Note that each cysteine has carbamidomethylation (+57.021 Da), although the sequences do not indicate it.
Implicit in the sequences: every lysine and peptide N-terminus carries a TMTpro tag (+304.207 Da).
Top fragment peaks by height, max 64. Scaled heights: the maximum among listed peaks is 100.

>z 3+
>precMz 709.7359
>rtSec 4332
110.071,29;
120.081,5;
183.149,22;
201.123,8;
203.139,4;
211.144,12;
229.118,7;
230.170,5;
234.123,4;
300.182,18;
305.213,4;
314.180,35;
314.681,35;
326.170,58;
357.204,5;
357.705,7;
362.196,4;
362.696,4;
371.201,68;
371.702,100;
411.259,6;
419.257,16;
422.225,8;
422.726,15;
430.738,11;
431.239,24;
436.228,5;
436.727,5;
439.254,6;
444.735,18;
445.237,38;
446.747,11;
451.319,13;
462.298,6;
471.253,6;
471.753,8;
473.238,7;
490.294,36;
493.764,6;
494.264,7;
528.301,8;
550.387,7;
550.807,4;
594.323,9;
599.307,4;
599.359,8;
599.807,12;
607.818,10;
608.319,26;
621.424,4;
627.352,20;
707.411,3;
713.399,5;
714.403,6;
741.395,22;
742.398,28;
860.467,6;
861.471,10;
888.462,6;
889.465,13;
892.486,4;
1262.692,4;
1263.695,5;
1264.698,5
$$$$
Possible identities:
* AAM[Oxidation]LQGVSEVAEAVK | 90%
Formula: C80[13C]14H161N19[15N]4O29S
Intensity explained: 6%
Backbone bonds with an ion: 7 of 14
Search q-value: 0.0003
Precursor neutral mass: 2126.186 Da
Assignments:
305.213  tag ion
411.259  y5^2
451.319  y1
550.387  y2
594.323  b3
621.424  y3
707.411  b4
892.486  b6

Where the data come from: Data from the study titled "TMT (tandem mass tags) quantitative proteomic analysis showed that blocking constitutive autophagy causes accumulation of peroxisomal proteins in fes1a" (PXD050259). The material is from Arabidopsis thaliana. Sample conditions: material: seedlings; medium: MS solid medium. Proteins were proteolysed with trypsin. Acquisition details: instrument Q Exactive HF, fragmentation HCD.